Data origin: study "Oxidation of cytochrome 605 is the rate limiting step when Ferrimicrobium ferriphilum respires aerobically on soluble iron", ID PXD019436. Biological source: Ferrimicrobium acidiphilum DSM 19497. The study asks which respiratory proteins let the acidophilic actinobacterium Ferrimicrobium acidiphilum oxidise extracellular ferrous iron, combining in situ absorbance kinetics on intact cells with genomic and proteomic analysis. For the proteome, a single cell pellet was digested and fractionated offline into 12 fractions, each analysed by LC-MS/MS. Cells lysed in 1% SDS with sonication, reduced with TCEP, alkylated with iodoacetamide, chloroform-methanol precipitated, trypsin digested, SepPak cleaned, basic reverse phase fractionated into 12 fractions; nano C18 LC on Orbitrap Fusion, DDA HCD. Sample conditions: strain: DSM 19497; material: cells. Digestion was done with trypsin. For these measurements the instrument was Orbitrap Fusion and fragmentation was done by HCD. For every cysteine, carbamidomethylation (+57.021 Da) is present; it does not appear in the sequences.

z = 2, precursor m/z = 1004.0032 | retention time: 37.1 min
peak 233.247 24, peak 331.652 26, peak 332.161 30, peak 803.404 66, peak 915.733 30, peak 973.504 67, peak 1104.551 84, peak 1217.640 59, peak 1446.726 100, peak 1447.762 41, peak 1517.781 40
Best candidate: AIM(ox)ASAGTAIMGIGIASGENR (fairly high)
Cleavages seen: 7 of 20
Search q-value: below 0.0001
From protein: Cell division protein FtsZ (ftsZ, A0A0D8FTN2)
Measured neutral mass: 2005.992 Da
Assigned peaks: y15 at 1446.73, y11 at 1104.55, y10 at 973.50, y8 at 803.40, y12 at 1217.64, y16 at 1517.78, b3 at 332.16